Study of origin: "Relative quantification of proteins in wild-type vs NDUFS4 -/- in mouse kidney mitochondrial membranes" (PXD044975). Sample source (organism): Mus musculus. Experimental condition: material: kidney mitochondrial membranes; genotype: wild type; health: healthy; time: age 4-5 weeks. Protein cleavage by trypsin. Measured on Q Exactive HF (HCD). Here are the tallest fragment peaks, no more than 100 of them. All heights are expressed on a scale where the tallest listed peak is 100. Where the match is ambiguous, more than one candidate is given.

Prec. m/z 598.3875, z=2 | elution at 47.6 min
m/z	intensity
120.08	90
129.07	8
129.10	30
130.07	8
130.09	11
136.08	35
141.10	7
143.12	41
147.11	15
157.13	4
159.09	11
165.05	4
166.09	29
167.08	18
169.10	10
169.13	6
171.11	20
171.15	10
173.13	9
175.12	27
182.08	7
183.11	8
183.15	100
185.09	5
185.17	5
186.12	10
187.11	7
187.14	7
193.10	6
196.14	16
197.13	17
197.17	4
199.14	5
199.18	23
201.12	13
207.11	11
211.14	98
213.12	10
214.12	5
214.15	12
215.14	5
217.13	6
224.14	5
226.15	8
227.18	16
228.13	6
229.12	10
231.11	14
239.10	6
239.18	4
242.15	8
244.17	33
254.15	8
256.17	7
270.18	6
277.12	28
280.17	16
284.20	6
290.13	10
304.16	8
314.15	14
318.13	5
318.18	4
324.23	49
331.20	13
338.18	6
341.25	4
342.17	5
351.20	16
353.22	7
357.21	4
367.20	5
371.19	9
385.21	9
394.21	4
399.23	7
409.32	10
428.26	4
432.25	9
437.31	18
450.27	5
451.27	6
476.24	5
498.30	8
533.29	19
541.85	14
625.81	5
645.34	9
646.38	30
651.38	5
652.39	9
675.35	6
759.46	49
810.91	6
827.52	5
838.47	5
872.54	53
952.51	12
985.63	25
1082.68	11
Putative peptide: IPLILLTTSPK
Match confidence: 99%
Also possible: none
Chemical formula: C57H102N12O15 | Calculated monoisotopic mass: 1194.7588 Da | Error: +1.4 ppm | Intensity explained: 42% | Cleavages seen: 10 of 10 | Cleavage: one end was not made by the enzyme
Matched peaks: y1-H2O = 129.10, y1-NH3 = 130.09, y1 = 147.11, a2 = 183.15, b2 = 211.14, y2-H2O = 226.15, y2 = 244.17, int. TTS = 290.13, b3 = 324.23, y3 = 331.20, a4 = 409.32, y8-NH3 2+ = 428.26, y4 = 432.25, b4 = 437.31, y5 = 533.29, y10 2+ = 541.85, y6 = 646.38, y7 = 759.46, y8 = 872.54, y9 = 985.63, y10 = 1082.68